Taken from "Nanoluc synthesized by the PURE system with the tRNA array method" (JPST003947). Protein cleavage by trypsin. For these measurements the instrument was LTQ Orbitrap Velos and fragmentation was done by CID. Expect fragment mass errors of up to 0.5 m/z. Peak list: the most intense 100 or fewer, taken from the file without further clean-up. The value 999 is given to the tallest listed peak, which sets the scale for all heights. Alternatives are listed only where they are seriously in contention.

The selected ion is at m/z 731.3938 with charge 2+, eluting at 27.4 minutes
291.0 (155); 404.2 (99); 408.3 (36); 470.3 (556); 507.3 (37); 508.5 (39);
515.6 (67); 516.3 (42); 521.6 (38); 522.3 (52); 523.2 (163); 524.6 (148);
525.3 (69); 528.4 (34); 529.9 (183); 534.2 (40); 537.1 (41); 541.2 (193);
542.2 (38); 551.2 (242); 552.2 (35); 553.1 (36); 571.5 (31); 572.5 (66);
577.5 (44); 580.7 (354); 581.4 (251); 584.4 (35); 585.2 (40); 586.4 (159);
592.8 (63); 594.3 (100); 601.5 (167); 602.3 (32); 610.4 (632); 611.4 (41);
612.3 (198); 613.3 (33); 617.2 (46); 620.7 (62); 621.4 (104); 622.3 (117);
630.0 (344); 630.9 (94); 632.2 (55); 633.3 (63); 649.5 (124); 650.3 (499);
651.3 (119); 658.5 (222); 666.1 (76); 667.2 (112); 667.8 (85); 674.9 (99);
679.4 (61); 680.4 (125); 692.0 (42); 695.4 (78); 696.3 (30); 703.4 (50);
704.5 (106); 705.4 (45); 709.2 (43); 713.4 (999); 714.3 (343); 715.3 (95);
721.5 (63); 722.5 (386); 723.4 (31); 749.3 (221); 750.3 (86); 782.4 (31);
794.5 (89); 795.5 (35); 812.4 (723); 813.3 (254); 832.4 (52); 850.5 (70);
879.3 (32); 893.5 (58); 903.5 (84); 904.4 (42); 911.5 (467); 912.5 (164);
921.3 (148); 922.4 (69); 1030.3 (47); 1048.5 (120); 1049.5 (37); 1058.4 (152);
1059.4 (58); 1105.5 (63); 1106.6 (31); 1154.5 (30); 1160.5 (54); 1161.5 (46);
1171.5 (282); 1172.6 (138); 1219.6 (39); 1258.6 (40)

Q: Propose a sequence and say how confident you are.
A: LENGHVVTAHISGK, high

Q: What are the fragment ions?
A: 291.0: y3; 404.2: y4; 523.2: a5 or y5-H2O; 529.9: b10^2; 534.2: b5-NH3; 541.2: y5; 542.2: y5 iso1; 551.2: b5; 552.2: b5 iso1; 586.4: b11^2; 594.3: y6-H2O; 610.4: y12^2; 612.3: y6; 613.3: y6 iso1; 622.3: a6; 630.0: b12^2; 632.2: b6-H2O; 633.3: b6-NH3; 650.3: b6; 651.3: b6 iso1; 658.5: b13^2; 674.9: y13^2; 695.4: y7-H2O; 713.4: y7; 714.3: y7 iso1; 722.5: parent-H2O^2; 749.3: b7; 750.3: b7 iso1; 812.4: y8; 813.3: y8 iso1; 832.4: b8-H2O; 850.5: b8; 903.5: b9-H2O; 911.5: y9; 912.5: y9 iso1; 921.3: b9; 922.4: b9 iso1; 1048.5: y10; 1049.5: y10 iso1; 1058.4: b10; 1059.4: b10 iso1; 1105.5: y11; 1106.6: y11 iso1; 1154.5: b11-NH3; 1171.5: b11; 1172.6: b11 iso1; 1219.6: y12; 1258.6: b12

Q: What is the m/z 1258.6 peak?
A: Ion b12 is the peak at m/z 1258.6: the first 12 residues (LENGHVVTAHIS), charge 1+.

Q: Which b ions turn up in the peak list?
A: b5, b6, b7, b8, b9, b10, b11, b12 and b13.

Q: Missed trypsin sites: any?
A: None were missed.